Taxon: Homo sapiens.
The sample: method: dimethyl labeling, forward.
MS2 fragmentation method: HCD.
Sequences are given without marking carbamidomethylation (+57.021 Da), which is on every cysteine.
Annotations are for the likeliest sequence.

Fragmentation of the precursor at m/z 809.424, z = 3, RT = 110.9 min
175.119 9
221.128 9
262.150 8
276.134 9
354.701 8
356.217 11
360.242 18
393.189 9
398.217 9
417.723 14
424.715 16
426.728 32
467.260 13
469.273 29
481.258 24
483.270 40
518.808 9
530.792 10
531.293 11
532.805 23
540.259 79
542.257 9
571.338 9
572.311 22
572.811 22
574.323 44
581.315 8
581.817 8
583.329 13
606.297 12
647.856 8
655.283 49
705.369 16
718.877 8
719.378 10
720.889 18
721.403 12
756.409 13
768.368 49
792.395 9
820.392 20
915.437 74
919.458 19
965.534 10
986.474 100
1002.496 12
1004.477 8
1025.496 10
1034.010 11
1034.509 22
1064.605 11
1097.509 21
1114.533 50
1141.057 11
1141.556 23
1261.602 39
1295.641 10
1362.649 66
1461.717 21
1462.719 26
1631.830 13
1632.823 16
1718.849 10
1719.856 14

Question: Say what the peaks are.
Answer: 175.12 [y1], 262.15 [y2], 276.13 [int FQ], 393.19 [y3], 483.27 [b9(2+)], 532.81 [b10(2+)], 540.26 [b5], 574.32 [b11-H2O(2+)], 583.33 [b11(2+)], 647.86 [b12-H2O(2+)], 655.28 [y5], 720.89 [b13(2+)], 756.41 [b14(2+)], 768.37 [y6], 915.44 [y7], 965.53 [b9], 986.47 [y8], 1064.61 [b10], 1097.51 [y9-NH3], 1114.53 [y9], 1261.60 [y10], 1362.65 [y11], 1461.72 [y12], 1462.72 [y12 isotope]

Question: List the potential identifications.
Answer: IVDPN[+0.9840]RLGVVTFQAFIDFMSR - confident, 99%

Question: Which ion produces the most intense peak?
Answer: The signal at m/z 986.474 corresponds to y8, namely the last 8 residues (AFIDFMSR), charge 1+.

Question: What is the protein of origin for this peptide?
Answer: Alpha-actinin-1 (ACTN1, P12814), residues 798 to 818.